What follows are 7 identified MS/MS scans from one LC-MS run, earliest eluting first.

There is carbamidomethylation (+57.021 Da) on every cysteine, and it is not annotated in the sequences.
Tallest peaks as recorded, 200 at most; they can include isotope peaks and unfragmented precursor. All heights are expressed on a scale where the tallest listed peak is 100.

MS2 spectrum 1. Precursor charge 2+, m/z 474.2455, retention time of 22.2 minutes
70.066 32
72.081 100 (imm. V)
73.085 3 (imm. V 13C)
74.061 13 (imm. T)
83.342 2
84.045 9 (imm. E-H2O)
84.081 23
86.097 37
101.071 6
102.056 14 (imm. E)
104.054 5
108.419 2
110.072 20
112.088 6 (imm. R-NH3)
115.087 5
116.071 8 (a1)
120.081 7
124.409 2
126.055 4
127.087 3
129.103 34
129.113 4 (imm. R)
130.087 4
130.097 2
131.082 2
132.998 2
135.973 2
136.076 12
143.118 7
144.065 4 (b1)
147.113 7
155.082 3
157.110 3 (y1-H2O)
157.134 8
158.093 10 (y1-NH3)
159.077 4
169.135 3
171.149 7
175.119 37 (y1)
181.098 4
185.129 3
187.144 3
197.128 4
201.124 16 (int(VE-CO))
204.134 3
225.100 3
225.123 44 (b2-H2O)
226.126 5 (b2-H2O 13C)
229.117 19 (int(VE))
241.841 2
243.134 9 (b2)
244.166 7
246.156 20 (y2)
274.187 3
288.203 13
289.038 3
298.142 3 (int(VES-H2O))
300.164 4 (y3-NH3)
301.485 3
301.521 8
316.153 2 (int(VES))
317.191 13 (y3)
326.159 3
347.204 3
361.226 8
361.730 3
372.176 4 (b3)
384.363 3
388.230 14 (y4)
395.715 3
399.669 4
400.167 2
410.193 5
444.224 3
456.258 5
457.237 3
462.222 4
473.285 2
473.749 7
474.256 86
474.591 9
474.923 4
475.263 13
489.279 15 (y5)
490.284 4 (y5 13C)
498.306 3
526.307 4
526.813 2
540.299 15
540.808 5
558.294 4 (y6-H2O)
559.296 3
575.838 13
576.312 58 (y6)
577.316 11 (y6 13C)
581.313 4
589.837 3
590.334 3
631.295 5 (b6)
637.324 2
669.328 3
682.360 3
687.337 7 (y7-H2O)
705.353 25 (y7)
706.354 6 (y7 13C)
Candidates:
  (ac)-TVESTAAAR	99%
Calculated monoisotopic mass: 946.4720 Da | Matched intensity: 48% | Bonds covered: 8 of 8 | Organism: Streptomyces peucetius

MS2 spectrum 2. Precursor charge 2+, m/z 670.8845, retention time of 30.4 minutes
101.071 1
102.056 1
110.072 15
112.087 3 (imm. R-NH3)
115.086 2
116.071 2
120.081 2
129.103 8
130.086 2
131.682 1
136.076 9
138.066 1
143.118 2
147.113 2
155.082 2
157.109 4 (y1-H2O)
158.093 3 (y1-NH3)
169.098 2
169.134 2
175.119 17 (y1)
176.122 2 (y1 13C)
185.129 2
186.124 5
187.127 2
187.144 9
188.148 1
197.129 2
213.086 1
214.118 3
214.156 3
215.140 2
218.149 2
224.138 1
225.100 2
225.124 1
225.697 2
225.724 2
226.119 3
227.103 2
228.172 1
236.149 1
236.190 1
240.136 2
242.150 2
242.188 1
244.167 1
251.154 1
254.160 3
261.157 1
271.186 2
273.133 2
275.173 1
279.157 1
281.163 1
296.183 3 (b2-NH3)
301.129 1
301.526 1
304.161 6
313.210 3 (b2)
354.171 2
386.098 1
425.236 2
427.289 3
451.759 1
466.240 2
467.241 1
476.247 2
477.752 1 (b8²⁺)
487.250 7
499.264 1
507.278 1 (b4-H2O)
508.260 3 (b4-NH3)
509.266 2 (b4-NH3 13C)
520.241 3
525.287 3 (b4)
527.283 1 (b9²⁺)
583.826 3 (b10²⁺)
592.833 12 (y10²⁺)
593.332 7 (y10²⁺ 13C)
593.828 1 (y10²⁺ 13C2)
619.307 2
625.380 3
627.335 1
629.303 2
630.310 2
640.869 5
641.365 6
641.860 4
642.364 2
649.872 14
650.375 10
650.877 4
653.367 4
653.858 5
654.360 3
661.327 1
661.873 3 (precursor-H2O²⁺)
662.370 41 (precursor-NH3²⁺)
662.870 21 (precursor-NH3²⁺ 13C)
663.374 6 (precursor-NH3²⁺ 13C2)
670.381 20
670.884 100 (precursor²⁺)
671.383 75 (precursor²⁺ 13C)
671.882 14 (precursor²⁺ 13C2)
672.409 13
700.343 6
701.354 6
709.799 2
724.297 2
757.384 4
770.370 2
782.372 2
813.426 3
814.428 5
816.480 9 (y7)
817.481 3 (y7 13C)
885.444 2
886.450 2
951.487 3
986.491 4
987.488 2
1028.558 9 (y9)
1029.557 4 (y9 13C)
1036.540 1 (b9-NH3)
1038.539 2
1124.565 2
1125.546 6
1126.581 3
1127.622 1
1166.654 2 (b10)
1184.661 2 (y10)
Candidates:
  RRPDVAVCVLR	98%
Calculated monoisotopic mass: 1339.7507 Da | Matched intensity: 53% | Bonds covered: 6 of 10 | Organism: Streptomyces peucetius

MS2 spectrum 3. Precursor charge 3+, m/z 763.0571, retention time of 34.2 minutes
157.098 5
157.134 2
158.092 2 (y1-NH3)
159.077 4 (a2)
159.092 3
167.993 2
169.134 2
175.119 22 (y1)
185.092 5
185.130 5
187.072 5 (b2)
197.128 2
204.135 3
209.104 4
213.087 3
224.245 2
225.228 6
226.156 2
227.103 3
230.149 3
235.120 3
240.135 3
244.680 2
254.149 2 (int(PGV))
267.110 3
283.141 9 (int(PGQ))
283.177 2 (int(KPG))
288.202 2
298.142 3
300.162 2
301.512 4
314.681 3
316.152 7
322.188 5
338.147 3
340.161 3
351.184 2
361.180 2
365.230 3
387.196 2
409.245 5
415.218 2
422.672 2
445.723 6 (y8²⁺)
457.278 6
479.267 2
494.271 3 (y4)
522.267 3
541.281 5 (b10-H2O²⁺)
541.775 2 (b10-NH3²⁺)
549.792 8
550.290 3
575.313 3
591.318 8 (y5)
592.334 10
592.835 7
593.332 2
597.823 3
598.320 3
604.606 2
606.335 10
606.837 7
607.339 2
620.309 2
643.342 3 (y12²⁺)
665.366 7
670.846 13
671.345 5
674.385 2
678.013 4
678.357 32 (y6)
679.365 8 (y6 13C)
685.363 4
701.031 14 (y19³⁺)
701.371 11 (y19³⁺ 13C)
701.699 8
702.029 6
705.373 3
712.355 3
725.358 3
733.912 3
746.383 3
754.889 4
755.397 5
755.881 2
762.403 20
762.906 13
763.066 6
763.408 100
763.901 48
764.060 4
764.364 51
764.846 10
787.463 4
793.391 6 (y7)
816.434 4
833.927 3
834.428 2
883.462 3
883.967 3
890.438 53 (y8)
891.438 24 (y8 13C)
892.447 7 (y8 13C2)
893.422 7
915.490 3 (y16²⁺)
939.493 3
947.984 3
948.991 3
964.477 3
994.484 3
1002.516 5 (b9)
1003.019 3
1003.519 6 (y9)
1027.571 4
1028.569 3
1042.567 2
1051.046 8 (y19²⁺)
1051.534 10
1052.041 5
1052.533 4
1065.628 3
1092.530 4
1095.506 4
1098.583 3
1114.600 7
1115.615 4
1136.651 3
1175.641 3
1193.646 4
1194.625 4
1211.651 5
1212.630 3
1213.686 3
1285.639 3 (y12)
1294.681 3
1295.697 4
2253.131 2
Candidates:
  ADPSSYRPKPGQIPDSPGVYR	99%
Calculated monoisotopic mass: 2286.1393 Da | Matched intensity: 28% | Bonds covered: 10 of 20 | Organism: Streptomyces peucetius

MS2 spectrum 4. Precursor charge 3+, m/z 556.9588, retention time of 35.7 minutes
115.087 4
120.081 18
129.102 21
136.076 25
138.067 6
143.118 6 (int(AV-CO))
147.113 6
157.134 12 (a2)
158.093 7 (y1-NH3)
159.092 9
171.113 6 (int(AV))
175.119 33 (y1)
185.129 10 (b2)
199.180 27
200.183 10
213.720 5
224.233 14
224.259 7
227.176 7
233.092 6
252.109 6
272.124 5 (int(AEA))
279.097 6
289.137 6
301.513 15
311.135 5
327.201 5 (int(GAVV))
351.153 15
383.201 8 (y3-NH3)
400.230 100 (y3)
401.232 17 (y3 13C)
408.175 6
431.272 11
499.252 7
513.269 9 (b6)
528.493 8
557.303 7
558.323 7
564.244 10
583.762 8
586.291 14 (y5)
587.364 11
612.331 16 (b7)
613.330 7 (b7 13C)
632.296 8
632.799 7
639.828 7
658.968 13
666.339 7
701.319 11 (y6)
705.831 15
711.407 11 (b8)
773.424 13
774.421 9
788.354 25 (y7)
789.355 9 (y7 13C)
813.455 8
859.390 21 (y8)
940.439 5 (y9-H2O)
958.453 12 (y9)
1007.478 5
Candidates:
  LAEAGAVVVASDADPQR	99%
Calculated monoisotopic mass: 1667.8479 Da | Matched intensity: 47% | Bonds covered: 10 of 16

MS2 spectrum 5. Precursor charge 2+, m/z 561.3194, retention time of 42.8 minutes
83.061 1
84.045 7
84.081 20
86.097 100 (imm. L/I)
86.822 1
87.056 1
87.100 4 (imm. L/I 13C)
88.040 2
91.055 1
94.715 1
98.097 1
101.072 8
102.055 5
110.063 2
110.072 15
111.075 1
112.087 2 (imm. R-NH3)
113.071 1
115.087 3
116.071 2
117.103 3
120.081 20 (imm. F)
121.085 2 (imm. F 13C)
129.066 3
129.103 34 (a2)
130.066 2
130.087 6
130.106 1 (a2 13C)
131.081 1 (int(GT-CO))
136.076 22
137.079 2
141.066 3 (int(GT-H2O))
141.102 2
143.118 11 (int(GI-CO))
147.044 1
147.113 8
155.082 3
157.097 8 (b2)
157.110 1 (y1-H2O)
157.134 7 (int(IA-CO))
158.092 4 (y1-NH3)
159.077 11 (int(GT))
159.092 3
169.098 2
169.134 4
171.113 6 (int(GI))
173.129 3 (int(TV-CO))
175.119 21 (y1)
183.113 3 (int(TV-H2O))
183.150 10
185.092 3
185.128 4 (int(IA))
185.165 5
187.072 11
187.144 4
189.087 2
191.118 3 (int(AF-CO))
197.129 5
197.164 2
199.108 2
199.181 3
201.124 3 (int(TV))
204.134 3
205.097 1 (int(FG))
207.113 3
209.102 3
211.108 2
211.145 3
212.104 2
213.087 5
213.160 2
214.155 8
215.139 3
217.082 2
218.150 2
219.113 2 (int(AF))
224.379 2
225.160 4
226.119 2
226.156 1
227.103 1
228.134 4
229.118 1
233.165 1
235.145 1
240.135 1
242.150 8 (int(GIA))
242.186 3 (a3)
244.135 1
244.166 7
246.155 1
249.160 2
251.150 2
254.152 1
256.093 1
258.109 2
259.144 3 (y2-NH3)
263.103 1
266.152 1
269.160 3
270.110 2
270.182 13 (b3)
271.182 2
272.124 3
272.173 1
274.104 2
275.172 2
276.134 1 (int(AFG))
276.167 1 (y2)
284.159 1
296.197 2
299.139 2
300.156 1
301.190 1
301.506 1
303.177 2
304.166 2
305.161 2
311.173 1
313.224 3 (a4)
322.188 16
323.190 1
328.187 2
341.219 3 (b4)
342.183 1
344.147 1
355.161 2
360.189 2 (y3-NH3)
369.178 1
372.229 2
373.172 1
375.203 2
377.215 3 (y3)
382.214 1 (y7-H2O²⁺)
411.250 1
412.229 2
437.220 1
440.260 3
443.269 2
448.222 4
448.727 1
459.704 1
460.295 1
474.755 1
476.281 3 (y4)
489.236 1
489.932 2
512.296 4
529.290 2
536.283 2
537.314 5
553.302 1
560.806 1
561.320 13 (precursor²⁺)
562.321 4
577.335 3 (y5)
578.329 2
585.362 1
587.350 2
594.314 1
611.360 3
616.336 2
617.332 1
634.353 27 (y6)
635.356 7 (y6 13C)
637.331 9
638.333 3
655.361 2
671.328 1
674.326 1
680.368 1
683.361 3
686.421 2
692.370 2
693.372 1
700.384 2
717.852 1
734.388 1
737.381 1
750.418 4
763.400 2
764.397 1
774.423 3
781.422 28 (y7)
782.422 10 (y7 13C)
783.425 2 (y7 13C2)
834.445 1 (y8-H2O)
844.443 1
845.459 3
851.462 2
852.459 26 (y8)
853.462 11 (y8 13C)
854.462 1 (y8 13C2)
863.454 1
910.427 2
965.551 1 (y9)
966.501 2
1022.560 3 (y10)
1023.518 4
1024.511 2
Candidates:
  VGIAFGTVTTR	99%
Calculated monoisotopic mass: 1120.6241 Da | Matched intensity: 50% | Bonds covered: 10 of 10 | Organism: Streptomyces peucetius

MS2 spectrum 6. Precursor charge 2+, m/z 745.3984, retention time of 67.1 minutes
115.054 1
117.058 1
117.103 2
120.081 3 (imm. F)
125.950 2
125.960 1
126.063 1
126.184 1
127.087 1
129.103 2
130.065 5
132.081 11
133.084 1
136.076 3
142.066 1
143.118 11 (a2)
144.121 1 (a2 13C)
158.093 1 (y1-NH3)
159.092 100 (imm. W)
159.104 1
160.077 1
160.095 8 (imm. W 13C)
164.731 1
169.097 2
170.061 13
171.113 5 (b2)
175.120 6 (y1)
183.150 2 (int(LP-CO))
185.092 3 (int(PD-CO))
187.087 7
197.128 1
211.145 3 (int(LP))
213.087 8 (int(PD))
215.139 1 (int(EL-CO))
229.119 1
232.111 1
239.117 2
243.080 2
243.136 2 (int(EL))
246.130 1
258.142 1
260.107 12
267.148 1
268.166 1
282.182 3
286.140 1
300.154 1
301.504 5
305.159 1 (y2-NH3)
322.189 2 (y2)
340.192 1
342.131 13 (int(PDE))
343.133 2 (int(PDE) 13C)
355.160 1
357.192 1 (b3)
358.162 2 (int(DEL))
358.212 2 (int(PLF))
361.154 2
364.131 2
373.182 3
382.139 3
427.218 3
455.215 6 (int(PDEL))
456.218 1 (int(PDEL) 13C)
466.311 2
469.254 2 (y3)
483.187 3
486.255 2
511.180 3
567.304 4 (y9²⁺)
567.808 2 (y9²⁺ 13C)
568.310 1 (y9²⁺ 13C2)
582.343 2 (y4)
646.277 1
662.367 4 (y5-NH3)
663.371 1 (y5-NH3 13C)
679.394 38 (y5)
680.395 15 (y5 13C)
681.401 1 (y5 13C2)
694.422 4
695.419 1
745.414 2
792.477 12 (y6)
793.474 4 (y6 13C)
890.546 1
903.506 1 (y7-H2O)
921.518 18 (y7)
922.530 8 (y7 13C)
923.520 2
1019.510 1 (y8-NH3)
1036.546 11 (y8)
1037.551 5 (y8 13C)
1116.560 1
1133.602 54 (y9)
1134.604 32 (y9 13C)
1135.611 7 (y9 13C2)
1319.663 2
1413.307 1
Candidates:
  AVWPDELPLFFR	99%
Calculated monoisotopic mass: 1488.7765 Da | Matched intensity: 75% | Bonds covered: 10 of 11 | Organism: Streptomyces peucetius

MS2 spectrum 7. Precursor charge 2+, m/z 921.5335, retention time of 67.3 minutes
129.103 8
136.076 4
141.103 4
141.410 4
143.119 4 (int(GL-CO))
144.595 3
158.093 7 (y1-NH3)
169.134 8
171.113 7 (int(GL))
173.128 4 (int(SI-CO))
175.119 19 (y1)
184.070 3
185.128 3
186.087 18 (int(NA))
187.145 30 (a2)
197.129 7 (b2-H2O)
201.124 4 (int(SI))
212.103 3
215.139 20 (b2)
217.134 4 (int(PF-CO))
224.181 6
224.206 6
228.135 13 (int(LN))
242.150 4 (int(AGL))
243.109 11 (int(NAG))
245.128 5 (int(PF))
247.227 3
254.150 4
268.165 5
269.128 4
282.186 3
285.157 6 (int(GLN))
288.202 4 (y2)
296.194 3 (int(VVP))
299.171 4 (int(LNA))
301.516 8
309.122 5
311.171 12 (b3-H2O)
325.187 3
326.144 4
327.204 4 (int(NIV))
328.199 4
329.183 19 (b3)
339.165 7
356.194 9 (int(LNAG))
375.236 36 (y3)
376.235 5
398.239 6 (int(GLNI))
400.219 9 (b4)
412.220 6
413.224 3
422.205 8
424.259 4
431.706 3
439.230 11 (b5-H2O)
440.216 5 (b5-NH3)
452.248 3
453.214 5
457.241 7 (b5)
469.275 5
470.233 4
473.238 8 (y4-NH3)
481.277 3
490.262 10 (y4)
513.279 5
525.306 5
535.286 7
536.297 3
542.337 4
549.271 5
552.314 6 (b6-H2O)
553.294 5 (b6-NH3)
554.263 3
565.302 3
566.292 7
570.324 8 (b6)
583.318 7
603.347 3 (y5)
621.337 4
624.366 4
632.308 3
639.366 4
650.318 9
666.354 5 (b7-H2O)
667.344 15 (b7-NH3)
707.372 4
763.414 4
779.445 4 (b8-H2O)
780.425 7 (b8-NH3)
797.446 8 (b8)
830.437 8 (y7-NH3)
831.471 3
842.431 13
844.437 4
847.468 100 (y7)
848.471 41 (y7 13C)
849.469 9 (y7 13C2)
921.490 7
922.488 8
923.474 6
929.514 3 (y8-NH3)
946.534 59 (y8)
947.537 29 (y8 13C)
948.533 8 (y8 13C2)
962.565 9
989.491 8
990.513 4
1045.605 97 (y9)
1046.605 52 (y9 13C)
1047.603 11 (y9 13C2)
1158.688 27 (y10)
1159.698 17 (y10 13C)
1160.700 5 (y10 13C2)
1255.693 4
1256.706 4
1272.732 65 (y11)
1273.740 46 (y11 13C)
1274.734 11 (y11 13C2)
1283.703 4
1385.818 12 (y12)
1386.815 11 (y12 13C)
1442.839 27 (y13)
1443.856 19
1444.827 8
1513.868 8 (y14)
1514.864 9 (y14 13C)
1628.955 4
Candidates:
  TLNAGLNIVVPFIDSIR	99%
Calculated monoisotopic mass: 1841.0411 Da | Matched intensity: 76% | Bonds covered: 14 of 16 | Organism: Streptomyces peucetius

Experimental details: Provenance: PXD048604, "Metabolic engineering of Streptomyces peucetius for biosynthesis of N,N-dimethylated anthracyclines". The sample originates from Streptomyces peucetius subsp. caesius. Protein cleavage by trypsin. Instrument used: Q Exactive HF. Fragmentation used: HCD.